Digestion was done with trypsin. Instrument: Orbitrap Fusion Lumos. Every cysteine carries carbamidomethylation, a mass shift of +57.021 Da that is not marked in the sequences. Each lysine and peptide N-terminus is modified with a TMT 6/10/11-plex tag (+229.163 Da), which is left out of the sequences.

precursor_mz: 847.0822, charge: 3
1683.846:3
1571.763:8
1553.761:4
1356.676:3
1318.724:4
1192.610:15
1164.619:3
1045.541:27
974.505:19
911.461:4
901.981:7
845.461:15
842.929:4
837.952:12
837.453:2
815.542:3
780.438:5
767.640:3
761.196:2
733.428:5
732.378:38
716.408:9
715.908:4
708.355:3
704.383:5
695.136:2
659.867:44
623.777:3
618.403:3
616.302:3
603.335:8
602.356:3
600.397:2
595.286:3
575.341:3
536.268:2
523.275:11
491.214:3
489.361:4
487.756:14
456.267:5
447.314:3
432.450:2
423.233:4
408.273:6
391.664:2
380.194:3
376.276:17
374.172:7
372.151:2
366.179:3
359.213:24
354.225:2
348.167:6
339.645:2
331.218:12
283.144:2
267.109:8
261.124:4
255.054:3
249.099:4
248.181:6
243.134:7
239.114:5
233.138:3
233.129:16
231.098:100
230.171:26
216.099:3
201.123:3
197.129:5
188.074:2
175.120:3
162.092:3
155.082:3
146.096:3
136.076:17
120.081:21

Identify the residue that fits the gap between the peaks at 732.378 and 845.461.
Spacing 113.083 -> leucine or isoleucine (L/I), residue mass 113.084.

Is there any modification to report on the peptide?
No modifications to list.

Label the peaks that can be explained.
{"231.098": "y2 +PD", "491.214": "y4 +PY", "359.213": "b1 +E", "456.267": "b2 +P", "603.335": "b3 +F", "732.378": "b4 +E", "845.461": "b5 +L", "974.505": "b6 +E", "1045.541": "b7 +A", "1192.610": "b8 +F", "1683.846": "b12", "331.218": "a1", "575.341": "a3", "704.383": "a4", "1164.619": "a8", "197.129": "internal VP", "216.099": "internal TN", "233.129": "internal PY-CO", "239.114": "internal HE-CO", "243.134": "internal EL", "249.099": "internal HE-H2O", "261.124": "internal PY", "267.109": "internal HE", "348.167": "internal HEV-H2O", "366.179": "internal HEV", "374.172": "internal PFE", "380.194": "internal LHE", "616.302": "internal PFELE", "120.081": "immonium F", "136.076": "immonium Y", "230.171": "whole tag"}

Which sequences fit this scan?
#1 EPFELEAFYTNLHEVPYPD: 0.99

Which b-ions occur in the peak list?
b1, b2, b3, b4, b5, b6, b7, b8 and b12.

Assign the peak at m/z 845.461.
The signal at m/z 845.461 corresponds to b5, namely the first 5 residues (EPFEL), charge 1+.